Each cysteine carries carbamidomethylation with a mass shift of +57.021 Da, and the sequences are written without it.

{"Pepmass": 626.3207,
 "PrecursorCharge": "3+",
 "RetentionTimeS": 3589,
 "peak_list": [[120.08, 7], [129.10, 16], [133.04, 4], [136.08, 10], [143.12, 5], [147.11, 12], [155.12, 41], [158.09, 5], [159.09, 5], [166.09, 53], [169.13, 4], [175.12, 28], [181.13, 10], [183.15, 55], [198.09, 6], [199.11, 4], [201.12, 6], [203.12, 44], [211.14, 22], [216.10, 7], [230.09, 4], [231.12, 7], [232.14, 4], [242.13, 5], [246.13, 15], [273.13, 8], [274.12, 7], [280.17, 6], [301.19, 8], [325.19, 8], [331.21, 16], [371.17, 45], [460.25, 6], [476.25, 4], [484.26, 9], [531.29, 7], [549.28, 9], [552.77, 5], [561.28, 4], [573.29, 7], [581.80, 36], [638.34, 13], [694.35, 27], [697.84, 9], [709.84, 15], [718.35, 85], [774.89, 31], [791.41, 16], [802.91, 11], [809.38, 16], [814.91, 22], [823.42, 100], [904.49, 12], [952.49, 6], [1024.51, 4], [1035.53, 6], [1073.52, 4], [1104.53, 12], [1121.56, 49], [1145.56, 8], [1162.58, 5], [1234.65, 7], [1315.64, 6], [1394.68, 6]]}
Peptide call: (+42.01)-VMPICLPSKDYAEVGR
Confidence: 90%
PTMs: acetylation on the N-terminus
Mass error: +9.6 ppm
Share of listed intensity explained: 28%
Bonds covered: 12 of 15
Protein: Haptoglobin (HP, P00738)
Taxon: Homo sapiens
Neutral mass: 1875.940 Da
Stretches of unproven order: V1-M2, P3-I4, S8-K9
What each peak is: 1121.56 y10 | 371.17 int(PIC) | 175.12 y1 | 694.35 y6 | 809.38 y7 | 331.21 y3 | 1104.53 y10-NH3 | 802.91 y14 2+ | 136.08 imm Y | 484.26 int(PICL) | 697.84 y12 2+ | 273.13 b2 | 531.29 y5 | 1234.65 y11 | 460.25 y4 | 1394.68 y12 | 552.77 y10-NH3 2+ | 158.09 y1-NH3 | 232.14 y2 | 133.04 imm C(cam) | 561.28 y10 2+ | 1024.51 y9

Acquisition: The sample is from Homo sapiens. Recorded for this sample: clinical group: histologically normal; time: adult; material: urinary bladder; extract: SDS-PAGE gel protein fractionation; method: gel fractionation, LTQ Orbitrap Elite; fraction: 16. The proteins were cleaved with trypsin. Fragmented by HCD.